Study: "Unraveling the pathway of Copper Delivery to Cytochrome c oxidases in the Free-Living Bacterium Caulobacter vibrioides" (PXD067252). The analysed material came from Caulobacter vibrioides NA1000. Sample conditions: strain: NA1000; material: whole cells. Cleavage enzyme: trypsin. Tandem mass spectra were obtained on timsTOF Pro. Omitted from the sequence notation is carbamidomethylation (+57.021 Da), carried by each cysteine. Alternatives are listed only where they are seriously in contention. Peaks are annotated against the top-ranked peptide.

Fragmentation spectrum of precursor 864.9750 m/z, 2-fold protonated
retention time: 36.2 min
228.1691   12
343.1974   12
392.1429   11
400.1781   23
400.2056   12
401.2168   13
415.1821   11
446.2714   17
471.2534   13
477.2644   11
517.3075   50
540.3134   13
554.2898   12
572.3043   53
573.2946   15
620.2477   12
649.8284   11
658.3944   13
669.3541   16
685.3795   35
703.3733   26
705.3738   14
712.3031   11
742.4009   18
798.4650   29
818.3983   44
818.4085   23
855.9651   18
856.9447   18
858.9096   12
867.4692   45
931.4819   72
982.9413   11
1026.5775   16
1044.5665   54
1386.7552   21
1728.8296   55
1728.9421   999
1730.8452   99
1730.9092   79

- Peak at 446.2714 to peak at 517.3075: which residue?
  The gap is 71.0361, which matches alanine (A), residue mass 71.0371.

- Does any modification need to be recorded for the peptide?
  Modifications to report: none.

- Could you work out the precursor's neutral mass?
  1727.935 Da, from (m/z − 1.00728) × 2.

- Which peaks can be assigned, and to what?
  y(4) = 446.2714, y(5) = 517.3075, y(7) = 703.3733, y(8) = 818.3983, y(9) = 931.4819, y(10) = 1044.5665, y(14) = 1386.7552, b(2) = 228.1691, b(3) = 343.1974, b(5) = 471.2534, b(6) = 572.3043, b(7) = 685.3795, b(8) = 798.4650, b(10) = 1026.5775, y(15)-H2O²⁺ = 742.4009, b(6)-H2O = 554.2898, b(11)-H2O²⁺ = 540.3134, prec-H2O²⁺ = 855.9651, prec = 1728.9421, internal-LDAD = 415.1821

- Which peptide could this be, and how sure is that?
  VKDGATLILDADAGTLR (confidence 99%)

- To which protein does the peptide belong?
  phosphoenolpyruvate--protein phosphotransferase (CCNA_00571, A0A0H3C647), residues 517 to 533 (not unique: other genes encoding it, 1).

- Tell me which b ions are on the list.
  b2, b3, b5, b6, b7, b8 and b10.